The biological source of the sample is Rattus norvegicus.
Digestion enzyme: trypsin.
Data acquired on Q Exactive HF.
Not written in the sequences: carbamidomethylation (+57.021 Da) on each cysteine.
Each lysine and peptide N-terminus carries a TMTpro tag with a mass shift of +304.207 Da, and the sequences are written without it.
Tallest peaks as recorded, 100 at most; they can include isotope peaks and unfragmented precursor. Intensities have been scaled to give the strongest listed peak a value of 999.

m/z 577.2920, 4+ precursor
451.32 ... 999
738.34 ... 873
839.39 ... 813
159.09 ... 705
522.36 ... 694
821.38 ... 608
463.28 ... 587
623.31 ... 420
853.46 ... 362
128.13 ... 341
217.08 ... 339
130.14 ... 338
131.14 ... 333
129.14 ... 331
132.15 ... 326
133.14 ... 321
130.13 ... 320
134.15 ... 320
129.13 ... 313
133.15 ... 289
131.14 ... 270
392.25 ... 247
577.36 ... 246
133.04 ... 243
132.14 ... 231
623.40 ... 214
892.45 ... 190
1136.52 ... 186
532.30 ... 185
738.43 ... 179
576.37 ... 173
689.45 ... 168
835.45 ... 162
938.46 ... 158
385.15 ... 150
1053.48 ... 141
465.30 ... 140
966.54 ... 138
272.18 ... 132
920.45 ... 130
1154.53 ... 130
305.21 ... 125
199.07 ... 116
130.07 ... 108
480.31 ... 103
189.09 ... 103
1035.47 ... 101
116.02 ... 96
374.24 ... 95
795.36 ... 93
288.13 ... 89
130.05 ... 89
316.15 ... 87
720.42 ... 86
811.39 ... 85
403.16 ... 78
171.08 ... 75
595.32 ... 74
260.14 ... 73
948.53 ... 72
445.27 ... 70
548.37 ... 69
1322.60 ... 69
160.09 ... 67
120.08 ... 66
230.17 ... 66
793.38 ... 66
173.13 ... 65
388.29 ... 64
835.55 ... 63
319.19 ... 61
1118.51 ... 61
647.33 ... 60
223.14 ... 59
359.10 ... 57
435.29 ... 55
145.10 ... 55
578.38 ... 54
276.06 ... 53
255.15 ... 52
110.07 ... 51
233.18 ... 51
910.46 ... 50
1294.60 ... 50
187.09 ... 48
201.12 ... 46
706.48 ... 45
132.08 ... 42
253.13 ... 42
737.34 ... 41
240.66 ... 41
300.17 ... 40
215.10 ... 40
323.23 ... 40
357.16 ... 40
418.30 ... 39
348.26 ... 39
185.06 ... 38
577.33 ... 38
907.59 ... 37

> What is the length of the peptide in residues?
Its length is 15 residues.

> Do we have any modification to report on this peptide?
No, none.

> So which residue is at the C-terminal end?
Lysine, written K.

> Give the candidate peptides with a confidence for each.
SACDTVDTWLDDTAK, confident, 99%

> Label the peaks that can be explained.
451.32: y1 +K, 522.36: y2 +A, 623.40: y3 +T, 738.43: y4 +D, 853.46: y5 +D, 966.54: y6 +L, 392.25: b1 +S, 463.28: b2 +A, 623.31: b3 +C, 738.34: b4 +D, 839.39: b5 +T, 938.46: b6 +V, 1053.48: b7 +D, 1154.53: b8 +T, 720.42: y4-18, 835.45: y5-18, 948.53: y6-18, 445.27: b2-18, 821.38: b5-18, 920.45: b6-18, 1035.47: b7-18, 1136.52: b8-18, 1322.60: b9-18, 435.29: a2, 595.32: a3, 811.39: a5, 910.46: a6, 173.13: TV-28 internal, 189.09: DT-28 internal, 199.07: DT-18 internal, 201.12: TV internal, 215.10: VD internal, 217.08: DT internal, 260.14: TW-28 internal, 272.18: WL-28 internal, 276.06: CD internal, 288.13: TW internal, 300.17: WL internal, 316.15: DTV internal, 385.15: DTW-18 internal, 403.16: DTW internal, 133.04: Imm-C(cam), 159.09: Imm-W, 305.21: whole tag, 128.13: reporter, 129.13: reporter, 129.14: reporter, 130.13: reporter, 130.14: reporter, 131.14: reporter, 131.14: reporter, 132.14: reporter, 132.15: reporter, 133.14: reporter, 133.15: reporter, 134.15: reporter, 160.09: Imm-W 13C

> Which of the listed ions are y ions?
y1, y2, y3, y4, y5 and y6.

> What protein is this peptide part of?
Cytoplasmic dynein 1 heavy chain 1 (Dync1h1, P38650), residues 4212 to 4226.

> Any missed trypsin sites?
Zero.

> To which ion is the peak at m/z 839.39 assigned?
Ion b5 is the peak at m/z 839.39: the first 5 residues (SACDT), charge 1+.